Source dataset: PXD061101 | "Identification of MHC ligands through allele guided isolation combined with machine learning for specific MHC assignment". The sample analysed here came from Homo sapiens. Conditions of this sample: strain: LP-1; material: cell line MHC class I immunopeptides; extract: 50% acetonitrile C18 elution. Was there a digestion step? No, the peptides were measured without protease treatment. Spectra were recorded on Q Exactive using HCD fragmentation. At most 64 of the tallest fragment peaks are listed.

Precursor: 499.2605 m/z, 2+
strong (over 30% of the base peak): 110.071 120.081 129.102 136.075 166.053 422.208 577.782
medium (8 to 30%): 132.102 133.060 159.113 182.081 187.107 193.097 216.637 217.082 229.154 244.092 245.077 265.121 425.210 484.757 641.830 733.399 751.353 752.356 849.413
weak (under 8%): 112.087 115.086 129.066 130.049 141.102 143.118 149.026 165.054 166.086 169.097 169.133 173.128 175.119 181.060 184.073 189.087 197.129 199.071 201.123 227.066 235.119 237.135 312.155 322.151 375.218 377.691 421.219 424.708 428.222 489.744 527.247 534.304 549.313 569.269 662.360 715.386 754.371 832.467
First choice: SPHVIQAVM[Oxidation]
Assignment confidence: 99%
PTMs: oxidation on M9; Molecular formula: C43H72N12O13S; Calculated monoisotopic mass: 996.5063 Da; Precursor error: +0.2 ppm; Intensity explained: 20%; Bonds covered: 6 of 8; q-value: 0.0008; Protein match: Splicing factor 3B subunit 1 (SF3B1, O75533); Protein positions: 1223-1231; Species: Homo sapiens; Residues whose order the peaks leave open: S1-H3
Matched peaks:
166.053 → y1+
265.121 → y2+
322.151 → b3+
421.219 → b4+
534.304 → b5+
662.360 → b6+
733.399 → b7+
832.467 → b8+
201.123 → y2-CH4SO+
715.386 → b7-H2O+
110.071 → immonium H